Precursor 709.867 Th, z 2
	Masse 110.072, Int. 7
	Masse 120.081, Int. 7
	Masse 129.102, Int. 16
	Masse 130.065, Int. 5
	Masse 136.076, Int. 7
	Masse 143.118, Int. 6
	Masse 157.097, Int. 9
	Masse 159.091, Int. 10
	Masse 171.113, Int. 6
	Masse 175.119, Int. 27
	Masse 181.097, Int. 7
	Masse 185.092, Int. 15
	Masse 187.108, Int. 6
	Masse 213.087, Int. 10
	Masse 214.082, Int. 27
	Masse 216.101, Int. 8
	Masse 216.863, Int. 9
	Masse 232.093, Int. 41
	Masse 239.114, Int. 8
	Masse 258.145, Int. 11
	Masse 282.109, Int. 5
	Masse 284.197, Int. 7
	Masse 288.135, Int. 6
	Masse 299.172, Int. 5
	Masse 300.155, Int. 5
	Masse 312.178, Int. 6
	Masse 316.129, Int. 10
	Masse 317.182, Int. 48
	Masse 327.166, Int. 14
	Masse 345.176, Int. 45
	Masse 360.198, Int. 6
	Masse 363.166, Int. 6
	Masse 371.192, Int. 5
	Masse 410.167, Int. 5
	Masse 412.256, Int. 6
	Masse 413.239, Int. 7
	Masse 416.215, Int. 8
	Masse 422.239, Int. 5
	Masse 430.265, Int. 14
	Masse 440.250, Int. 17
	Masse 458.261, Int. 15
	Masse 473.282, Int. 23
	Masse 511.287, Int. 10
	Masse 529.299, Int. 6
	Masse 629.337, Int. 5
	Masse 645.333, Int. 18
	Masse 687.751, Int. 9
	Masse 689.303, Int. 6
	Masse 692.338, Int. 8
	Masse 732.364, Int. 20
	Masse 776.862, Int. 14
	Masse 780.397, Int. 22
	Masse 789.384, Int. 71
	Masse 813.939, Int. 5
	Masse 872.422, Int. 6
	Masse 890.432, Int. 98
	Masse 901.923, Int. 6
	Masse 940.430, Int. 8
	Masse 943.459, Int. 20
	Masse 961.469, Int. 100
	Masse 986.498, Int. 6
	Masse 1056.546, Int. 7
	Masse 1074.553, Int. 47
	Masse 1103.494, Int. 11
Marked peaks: 143.12 (int. GL-CO); 171.11 (int. GL); 175.12 (y1+); 214.08 (b3-H2O+); 232.09 (b3+); 258.15 (int. SGL); 284.20 (int. GLL); 299.17 (int. LNA); 317.18 (a4+); 327.17 (b4-H2O+); 345.18 (b4+); 360.20 (y3+); 430.27 (a5+); 440.25 (b5-H2O+); 458.26 (b5+); 473.28 (y4+); 511.29 (b6-H2O+); 529.30 (b6+); 645.33 (y6+); 732.36 (y7+); 789.38 (y8+); 872.42 (y9-H2O+); 890.43 (y9+); 943.46 (y10-H2O+); 961.47 (y10+); 1056.55 (y11-H2O+); 1074.55 (y11+)
Peptide call: SSGLLATGSGDLNAR
Confidence: 0.99
Modified residues: none
Elemental formula: C57H99N19O23
Theoretical neutral mass: 1417.7161 Da
Matched intensity: 71%
Neutral mass: 1417.719 Da
Order taken from the database: S1-G3, G10-D11, N13-A14

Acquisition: The sample is from Phaffia rhodozyma. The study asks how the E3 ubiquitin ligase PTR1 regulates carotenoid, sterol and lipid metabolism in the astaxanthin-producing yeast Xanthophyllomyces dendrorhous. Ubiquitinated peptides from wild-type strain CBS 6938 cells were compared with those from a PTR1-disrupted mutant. The sample: strain: CBS 6938; material: cells; time: 12 h culture; extract: K-ε-GG ubiquitin remnant peptide enrichment. The protein sample was treated with trypsin for digestion. Tandem mass spectra were obtained on Q Exactive HF-X by means of HCD fragmentation.